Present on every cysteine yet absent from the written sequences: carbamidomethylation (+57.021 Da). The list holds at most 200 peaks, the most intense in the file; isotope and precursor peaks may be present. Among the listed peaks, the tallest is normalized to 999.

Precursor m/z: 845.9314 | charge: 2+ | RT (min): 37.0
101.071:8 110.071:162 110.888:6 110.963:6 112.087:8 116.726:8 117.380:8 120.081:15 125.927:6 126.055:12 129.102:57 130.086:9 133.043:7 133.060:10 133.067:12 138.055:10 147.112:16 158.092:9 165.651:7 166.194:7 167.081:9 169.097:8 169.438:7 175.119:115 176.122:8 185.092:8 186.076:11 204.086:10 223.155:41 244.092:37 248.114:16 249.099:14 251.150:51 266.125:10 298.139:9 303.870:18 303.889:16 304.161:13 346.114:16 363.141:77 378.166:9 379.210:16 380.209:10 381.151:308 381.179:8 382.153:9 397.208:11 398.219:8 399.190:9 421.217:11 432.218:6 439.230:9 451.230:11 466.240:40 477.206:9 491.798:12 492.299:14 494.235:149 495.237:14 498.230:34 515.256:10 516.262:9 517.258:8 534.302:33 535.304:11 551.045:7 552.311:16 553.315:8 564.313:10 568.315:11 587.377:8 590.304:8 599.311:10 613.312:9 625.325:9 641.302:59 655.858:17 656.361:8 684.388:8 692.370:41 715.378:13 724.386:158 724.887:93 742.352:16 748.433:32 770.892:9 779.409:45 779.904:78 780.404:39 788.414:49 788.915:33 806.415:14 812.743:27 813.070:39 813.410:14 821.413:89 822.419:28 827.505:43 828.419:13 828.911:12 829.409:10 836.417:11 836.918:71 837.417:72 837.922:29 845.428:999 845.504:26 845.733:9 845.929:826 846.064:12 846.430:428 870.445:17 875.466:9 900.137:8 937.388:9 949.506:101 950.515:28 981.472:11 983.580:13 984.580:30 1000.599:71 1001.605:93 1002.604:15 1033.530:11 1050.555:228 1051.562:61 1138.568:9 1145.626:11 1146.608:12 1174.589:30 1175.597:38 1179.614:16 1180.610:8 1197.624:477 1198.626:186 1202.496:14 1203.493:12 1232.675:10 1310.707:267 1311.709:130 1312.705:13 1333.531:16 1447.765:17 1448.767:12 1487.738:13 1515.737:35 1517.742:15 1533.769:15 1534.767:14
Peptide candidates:
1) DQHLFTKEQLFER 0.99
Formula: C76H115N21O23
Mass error: +0.5 ppm
Matched intensity: 68%
Backbone bonds with an ion: 12 of 12
Protein's organism: Homo sapiens
Neutral mass: 1689.848 Da
Residues whose order the peaks leave open: none
Peak labels: 101.07 Imm-Q, 110.07 Imm-H, 112.09 Imm-R-NH3, 120.08 Imm-F, 158.09 y1-NH3, 175.12 y1, 176.12 y1+i, 223.16 int(HL-CO), 244.09 b2, 251.15 int(HL), 266.13 int(QH), 304.16 y2, 363.14 b3-H2O, 379.21 int(QHL), 381.15 b3, 382.15 b3+i, 398.22 int(HLF), 451.23 y3, 466.24 a4, 477.21 b4-NH3, 494.24 b4, 495.24 b4+i, 564.31 y4, 590.30 y9-H2O^2, 599.31 y9^2, 613.31 a5, 641.30 b5, 655.86 y10^2, 656.36 y10^2+i, 692.37 y5, 715.38 y11-H2O^2, 724.39 y11^2, 724.89 y11^2+i, 742.35 b6, 779.41 y12-H2O^2, 779.90 y12-NH3^2, 780.40 y12-NH3^2+i, 788.41 y12^2, 788.92 y12^2+i, 821.41 y6, 822.42 y6+i, 836.92 p-H2O^2, 837.42 p-H2O^2+i, 837.92 p-H2O^2+2i, 845.93 p^2, 846.43 p^2+i, 870.45 b7, 949.51 y7, 950.52 y7+i, 981.47 b8-H2O, 1033.53 y8-NH3, 1050.56 y8, 1051.56 y8+i, 1179.61 y9-H2O, 1180.61 y9-H2O+i, 1197.62 y9, 1198.63 y9+i, 1310.71 y10, 1311.71 y10+i, 1312.71 y10+2i, 1447.77 y11, 1448.77 y11+i

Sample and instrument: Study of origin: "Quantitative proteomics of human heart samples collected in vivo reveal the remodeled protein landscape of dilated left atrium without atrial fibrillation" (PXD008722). The material is from Homo sapiens. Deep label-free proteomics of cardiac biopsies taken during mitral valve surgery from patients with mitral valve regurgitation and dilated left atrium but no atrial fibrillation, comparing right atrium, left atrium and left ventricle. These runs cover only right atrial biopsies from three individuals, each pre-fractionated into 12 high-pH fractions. Sample conditions: material: right atrium biopsy; clinical group: mitral valve regurgitation; fraction: 1. Cleaved with trypsin. Recorded with HCD fragmentation (instrument: Q Exactive).